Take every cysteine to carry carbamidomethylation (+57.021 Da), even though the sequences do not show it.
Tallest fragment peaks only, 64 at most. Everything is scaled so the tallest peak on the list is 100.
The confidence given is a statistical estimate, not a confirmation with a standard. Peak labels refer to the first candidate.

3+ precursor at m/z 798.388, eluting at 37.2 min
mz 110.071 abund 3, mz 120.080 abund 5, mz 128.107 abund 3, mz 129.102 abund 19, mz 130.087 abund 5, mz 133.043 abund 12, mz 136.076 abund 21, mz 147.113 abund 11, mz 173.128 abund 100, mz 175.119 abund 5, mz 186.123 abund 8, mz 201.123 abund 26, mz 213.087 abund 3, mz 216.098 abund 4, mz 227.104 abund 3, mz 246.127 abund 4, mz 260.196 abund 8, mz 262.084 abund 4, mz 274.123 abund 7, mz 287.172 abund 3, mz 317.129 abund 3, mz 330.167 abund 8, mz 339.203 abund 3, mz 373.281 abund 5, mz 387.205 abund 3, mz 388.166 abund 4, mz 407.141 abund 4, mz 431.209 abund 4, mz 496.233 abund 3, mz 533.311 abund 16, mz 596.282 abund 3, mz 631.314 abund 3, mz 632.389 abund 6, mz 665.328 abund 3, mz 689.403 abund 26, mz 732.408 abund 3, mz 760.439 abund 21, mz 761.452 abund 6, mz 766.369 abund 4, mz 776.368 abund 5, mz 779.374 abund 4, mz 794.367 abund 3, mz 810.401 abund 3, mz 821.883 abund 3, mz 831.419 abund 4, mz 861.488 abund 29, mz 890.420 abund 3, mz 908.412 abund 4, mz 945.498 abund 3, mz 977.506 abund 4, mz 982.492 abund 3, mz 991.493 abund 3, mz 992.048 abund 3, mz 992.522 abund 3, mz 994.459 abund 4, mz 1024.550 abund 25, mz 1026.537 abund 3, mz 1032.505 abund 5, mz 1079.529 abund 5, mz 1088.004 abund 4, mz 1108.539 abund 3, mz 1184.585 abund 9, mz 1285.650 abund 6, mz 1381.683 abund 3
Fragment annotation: 147.113 y1; 260.196 y2; 373.281 y3; 533.311 y4; 632.389 y5; 689.403 y6; 760.439 y7; 861.488 y8; 1024.550 y9; 1184.585 y10; 1285.650 y11; 1032.505 y18(2+); 201.123 b2; 330.167 b3; 431.209 b4; 831.419 b8; 1108.539 b10; 129.102 y1-H2O; 130.087 y1-NH3; 1381.683 y12-H2O; 1088.004 y19-H2O(2+); 596.282 b11-H2O(2+); 173.128 a2; 186.123 internal GK; 216.098 internal TN; 246.127 internal CL-CO; 262.084 internal TC; 274.123 internal CL; 287.172 internal TGK; 317.129 internal GVC; 387.205 internal CLL; 388.166 internal AGVC; 133.043 imm C(cam); 136.076 imm Y
Plausible peptides:
1. SIETGKTNYNTCYTAGVCLLK (99%)
Formula: C102H165N27O35S2
Monoisotopic mass: 2392.1403 Da
Cleavages seen: 15 of 20
Measured neutral mass: 2392.142 Da
Residues the ladder does not order: S1-I2, G5-N8, Y9-N10

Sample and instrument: Experimental condition: run type: standard. Fragmented using HCD. Source: synthetic peptides.